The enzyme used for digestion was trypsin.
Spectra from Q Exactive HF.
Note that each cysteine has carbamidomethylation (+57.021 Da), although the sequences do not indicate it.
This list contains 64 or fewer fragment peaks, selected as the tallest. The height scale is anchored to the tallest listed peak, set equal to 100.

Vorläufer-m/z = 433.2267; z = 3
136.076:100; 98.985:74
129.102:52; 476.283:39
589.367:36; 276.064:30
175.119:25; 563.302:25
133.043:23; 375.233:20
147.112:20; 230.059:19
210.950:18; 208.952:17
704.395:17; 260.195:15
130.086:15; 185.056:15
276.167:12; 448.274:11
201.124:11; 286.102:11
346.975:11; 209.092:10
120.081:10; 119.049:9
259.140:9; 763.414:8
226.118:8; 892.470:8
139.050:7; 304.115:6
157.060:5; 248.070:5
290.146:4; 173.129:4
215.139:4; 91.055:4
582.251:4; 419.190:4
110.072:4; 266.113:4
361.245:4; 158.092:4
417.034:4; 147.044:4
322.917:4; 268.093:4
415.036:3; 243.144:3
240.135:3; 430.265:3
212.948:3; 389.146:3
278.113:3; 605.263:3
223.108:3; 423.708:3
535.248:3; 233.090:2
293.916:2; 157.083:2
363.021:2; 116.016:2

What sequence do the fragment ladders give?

Precursor at m/z 433.2267 and 3+, hence neutral mass 1296.658 Da.

y series, reading in from the C-terminus, initial value water plus a proton (19.018):
y1 147.112: +128.094 = K
y2 260.195: +113.083 = L/I
y3 361.245: +101.050 = T
y4 448.274: +87.029 = S
y5 563.302: +115.028 = D
y7 763.414: +200.112 = a gap that could be L/I + S, or T + V
y8 892.470: +129.056 = E
Gap between the last y ion and the whole peptide (MH+): 405.20 = an unresolved gap

b series, N-terminal end first, starting from the mass of a proton (1.007):
b2 278.113: +277.106 = a gap that could be N + Y
b4 535.248: +257.135 = a gap that could be A + W, or E + K, or R + T

Given the precursor mass, the b ion at 278.113 and the y ion at 892.470 break bonds that are 128.09 apart: K

So far the sequence reads <277.106>KE<200.112>DSTLK, with masses in place of the unread parts. Leu and Ile weigh the same, so both are written L.

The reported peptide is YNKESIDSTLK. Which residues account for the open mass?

277.106 = YN (calculated 277.106)
200.112 = SI (calculated 200.116)
The peptide's calculated mass is 1296.656 Da.

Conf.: almost certain
Peak labels:
y1: 147.112
y2: 260.195
y3: 361.245
y4: 448.274
y5: 563.302
y7: 763.414
y8: 892.470
b2: 278.113
b4: 535.248
y1-H2O: 129.102
y1-NH3: 130.086
y4-H2O: 430.265
b5-NH3: 605.263
DST-H2O internal: 286.102
DST internal: 304.115
Imm-Y: 136.076
Probable second peptide in the scan: CDLTVTR, charge 2, m/z 432.72; its peaks: y1 175.119, b2 276.064, y2 276.167, y3 375.233, b3 389.146, y4 476.283, y5 589.367, y6 704.395